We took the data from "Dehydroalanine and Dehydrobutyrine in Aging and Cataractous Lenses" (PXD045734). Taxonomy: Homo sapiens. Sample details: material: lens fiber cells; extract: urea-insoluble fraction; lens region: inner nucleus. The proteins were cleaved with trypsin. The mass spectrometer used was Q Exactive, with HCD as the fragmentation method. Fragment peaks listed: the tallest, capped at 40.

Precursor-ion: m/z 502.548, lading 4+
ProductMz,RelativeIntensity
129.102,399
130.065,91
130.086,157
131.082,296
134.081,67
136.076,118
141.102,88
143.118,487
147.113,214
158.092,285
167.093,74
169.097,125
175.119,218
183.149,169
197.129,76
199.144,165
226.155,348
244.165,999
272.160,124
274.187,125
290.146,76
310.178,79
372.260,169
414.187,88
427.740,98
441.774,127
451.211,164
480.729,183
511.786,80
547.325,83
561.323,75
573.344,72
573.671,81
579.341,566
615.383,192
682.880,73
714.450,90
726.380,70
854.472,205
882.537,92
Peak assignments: 147.11 is y1, 372.26 is y3, 615.38 is y6, 714.45 is y7, 882.54 is y9, 441.77 is y9++, 579.34 is y16+++, 272.16 is b2, 129.10 is y1-H2O, 130.09 is y1-NH3, 131.08 is a1, 244.17 is a2, 141.10 is internal PA-CO, 169.10 is internal PA, 226.16 is internal KP, 726.38 is internal PITREE
Peptide call: [Carbamidomethyl]-TIPITREEKPAVTAAPKK
Chance of being right: 30%